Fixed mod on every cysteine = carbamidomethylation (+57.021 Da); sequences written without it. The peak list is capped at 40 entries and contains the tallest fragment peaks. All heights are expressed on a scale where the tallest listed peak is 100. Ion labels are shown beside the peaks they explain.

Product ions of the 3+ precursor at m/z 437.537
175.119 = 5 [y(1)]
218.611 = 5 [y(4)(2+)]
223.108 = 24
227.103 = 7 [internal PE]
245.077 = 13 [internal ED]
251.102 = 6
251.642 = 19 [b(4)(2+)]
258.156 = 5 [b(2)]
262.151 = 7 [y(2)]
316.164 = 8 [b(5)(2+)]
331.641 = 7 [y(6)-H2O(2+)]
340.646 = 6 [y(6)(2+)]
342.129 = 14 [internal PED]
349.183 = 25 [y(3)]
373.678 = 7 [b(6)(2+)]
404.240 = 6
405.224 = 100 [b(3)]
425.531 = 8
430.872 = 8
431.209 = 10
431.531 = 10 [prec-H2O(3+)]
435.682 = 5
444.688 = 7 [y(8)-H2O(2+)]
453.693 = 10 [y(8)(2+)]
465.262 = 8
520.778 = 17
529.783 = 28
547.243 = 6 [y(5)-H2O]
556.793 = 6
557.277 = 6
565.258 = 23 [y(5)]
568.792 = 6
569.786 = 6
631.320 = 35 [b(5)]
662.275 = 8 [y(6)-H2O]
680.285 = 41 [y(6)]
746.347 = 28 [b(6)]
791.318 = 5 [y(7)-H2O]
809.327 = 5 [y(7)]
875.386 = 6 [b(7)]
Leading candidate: RTFPEDESSSR
Confidence in the match: 99%
Chemical formula: C53H83N17O22
Monoisotopic mass: 1309.5899 Da
Intensity explained: 74%
Measured neutral mass: 1309.589 Da
Residues whose order the peaks leave open: R1-T2

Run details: Experimental condition: run type: standard. Peptide fragmentation: HCD. No biological sample was used; the peptides were synthesised.